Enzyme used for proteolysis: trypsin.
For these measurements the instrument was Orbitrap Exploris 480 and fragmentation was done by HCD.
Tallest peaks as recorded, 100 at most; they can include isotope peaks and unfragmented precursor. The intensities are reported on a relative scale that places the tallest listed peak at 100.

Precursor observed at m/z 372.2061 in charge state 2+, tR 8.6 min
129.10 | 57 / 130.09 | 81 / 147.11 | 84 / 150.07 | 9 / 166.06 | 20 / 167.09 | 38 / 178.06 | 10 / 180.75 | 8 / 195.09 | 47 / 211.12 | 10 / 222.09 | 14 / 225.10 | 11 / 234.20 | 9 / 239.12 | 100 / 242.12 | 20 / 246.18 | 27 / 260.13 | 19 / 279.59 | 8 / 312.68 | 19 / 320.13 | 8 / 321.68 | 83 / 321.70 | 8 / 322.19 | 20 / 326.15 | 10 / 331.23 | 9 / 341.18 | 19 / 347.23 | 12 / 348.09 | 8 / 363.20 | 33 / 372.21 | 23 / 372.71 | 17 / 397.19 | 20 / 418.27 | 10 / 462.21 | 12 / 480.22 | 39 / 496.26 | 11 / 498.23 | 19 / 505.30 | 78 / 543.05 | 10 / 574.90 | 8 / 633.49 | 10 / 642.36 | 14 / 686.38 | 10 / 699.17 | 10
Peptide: THSATVK
Confidence: 0.99
Modifications: none; Theoretical neutral mass: 742.3974 Da; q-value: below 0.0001; Order not fixed by the main ion series: none
Fragment annotation: 129.10 (y1-H2O), 130.09 (y1-NH3), 147.11 (y1), 211.12 (a2), 225.10 (int. HS), 239.12 (b2), 242.12 (int. SAT-H2O), 246.18 (y2), 260.13 (int. SAT), 312.68 (y6-H2O^2+), 321.68 (y6^2+), 322.19 (y6^2+ isotope), 326.15 (b3), 347.23 (y3), 363.20 (p-H2O^2+), 372.21 (p^2+), 372.71 (p^2+ isotope), 397.19 (b4), 418.27 (y4), 480.22 (b5-H2O), 498.23 (b5), 505.30 (y5), 642.36 (y6)